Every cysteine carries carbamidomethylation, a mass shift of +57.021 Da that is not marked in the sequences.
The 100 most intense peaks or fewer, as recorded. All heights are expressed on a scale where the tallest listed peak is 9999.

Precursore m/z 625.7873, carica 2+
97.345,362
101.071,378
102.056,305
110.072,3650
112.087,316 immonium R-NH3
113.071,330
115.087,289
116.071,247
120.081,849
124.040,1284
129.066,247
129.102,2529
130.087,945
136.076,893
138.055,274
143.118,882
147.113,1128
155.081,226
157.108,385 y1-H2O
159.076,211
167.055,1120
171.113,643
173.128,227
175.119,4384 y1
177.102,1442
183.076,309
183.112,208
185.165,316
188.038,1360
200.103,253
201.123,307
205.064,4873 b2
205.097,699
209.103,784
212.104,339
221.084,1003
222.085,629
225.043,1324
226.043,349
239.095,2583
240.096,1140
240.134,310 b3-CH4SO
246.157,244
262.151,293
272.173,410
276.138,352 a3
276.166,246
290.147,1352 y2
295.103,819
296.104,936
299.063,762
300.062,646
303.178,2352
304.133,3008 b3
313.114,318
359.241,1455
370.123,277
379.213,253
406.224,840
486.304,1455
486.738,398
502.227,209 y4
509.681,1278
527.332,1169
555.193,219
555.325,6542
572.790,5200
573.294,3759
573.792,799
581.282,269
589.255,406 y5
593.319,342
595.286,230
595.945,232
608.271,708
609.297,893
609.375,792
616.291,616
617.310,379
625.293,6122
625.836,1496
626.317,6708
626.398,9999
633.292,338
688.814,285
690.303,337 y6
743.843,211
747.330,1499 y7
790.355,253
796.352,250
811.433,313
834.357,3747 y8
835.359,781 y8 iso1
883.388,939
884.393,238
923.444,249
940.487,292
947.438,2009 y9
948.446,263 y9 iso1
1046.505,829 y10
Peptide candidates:
* GM(+15.99)VISGTSPDDR - 0.99
Mods: oxidation on M2; Matched intensity: 21%; Order taken from the database: G1-M2, P9-D10

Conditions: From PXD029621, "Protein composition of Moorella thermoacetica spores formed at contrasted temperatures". Species sampled: Moorella thermoacetica ATCC 39073. Experimental condition: strain: ATCC 39073; material: spores; treatment: sporulation at 55 °C; medium: meat liver agar; extract: total spore protein extract. The enzyme used for digestion was trypsin. Acquired on Exactive Plus with HCD.